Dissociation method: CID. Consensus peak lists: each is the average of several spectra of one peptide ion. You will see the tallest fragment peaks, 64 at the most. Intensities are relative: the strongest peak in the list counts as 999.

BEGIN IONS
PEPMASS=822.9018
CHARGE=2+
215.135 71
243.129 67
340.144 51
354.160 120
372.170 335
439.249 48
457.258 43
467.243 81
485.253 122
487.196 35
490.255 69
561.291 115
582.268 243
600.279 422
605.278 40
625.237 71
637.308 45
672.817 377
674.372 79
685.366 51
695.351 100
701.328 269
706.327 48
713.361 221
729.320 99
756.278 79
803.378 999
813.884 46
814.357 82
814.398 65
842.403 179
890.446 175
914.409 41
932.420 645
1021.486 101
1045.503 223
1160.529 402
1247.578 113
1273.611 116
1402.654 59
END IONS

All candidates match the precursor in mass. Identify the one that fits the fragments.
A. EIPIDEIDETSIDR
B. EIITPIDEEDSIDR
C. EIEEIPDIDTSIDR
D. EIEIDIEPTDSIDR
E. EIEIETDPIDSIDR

Answer: D, EIEIDIEPTDSIDR. Ion matches (b and y): 3 for A, 5 for B, 7 for C, 16 for D and 9 for E.

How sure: 0.99
Fragment assignments: 490.255 is y4, 605.278 is y5, 706.327 is y6, 803.378 is y7, 932.420 is y8, 1045.503 is y9, 1160.529 is y10, 1273.611 is y11, 637.308 is y11^2, 1402.654 is y12, 243.129 is b2, 372.170 is b3, 485.253 is b4, 600.279 is b5, 713.361 is b6, 842.403 is b7, 914.409 is y8-18, 354.160 is b3-18, 467.243 is b4-18, 582.268 is b5-18, 695.351 is b6-18, 215.135 is a2, 457.258 is a4, 685.366 is a6, 814.398 is a7, 813.884 is p-18^2